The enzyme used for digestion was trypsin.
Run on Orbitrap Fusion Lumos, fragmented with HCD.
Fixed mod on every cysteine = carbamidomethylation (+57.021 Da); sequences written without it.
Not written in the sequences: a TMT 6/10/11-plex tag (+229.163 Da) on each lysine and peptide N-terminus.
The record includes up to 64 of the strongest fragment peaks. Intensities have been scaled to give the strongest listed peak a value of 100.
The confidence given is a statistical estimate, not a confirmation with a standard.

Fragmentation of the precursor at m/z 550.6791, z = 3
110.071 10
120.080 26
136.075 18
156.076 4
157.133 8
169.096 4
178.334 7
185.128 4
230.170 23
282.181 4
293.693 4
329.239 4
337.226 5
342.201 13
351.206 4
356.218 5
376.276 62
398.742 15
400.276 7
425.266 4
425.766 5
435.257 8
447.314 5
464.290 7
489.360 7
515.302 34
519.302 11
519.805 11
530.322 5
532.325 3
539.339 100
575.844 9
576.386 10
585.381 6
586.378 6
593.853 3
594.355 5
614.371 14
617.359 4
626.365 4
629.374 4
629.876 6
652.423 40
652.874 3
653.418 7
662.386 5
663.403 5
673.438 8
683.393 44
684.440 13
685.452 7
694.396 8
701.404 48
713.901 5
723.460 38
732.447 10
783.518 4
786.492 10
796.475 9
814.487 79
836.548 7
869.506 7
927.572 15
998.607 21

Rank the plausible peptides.
VAN[Deamidated]VSLLALYK
Confidence: almost certain
Runners-up: none in contention

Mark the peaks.
376.276 [y1], 539.339 [y2], 652.423 [y3], 723.460 [y4], 836.548 [y5], 329.239 [b1], 400.276 [b2], 515.302 [b3], 614.371 [b4], 701.404 [b5], 814.487 [b6], 927.572 [b7], 998.607 [b8], 683.393 [b5-18], 796.475 [b6-18], 586.378 [a4], 786.492 [a6], 157.133 [internal-LA-28], 185.128 [internal-LA], 136.075 [imm(Y)], 230.170 [tag ion]